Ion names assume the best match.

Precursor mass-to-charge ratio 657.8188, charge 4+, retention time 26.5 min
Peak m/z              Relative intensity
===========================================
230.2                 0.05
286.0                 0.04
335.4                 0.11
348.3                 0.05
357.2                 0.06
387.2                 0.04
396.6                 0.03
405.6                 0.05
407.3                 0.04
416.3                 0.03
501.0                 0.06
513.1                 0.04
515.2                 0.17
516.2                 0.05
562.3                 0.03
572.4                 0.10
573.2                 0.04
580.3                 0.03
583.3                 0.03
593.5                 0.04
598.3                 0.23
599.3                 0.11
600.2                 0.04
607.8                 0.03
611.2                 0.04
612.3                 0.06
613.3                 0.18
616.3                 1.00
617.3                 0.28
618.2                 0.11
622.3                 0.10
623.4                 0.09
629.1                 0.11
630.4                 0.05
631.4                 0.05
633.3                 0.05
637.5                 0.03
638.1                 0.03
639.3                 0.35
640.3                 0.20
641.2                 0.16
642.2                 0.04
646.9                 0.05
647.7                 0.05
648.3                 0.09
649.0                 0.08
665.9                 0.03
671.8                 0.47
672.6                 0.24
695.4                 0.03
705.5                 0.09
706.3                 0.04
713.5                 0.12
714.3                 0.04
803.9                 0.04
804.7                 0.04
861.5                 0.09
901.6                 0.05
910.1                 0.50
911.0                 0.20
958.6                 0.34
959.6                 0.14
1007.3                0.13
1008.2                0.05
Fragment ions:
ion	m/z
b(2)	230.2
y(6)-H3PO4++	335.4
y(3)-NH3	387.2
b(4)	416.3
b(5)	515.2
b(5) isotope	516.2
b(6)-H2O	598.3
b(6)	616.3
b(6) isotope	617.3
y(17)+++ or y(18)-H3PO4+++	639.3
y(18)+++	671.8
b(7)-H2O	695.4
y(19)+++	705.5
b(7)	713.5
b(7) isotope	714.3
y(14)++	803.9
y(15)++	861.5
y(16)++	910.1
y(17)++	958.6
y(18)++	1007.3
Matches: {"TKADVTPPPDGSTTHNLEVS(ph)PKEK": "high"}
Monoisotopic mass: 2627.2480 Da; Intensity explained: 57%; Bond coverage: 8 of 23; Precursor neutral mass: 2627.246 Da

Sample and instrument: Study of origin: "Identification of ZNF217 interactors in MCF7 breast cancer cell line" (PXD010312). organism=Homo sapiens. Experimental condition: strain: MCF7; material: cells; treatment: pull-down with anti-ZNF217 antibody (RIME). Protease for the digest: trypsin. Fragmentation by CID; spectra measured on LTQ Orbitrap. Fragments were measured at unit resolution, so match them within 0.5 m/z.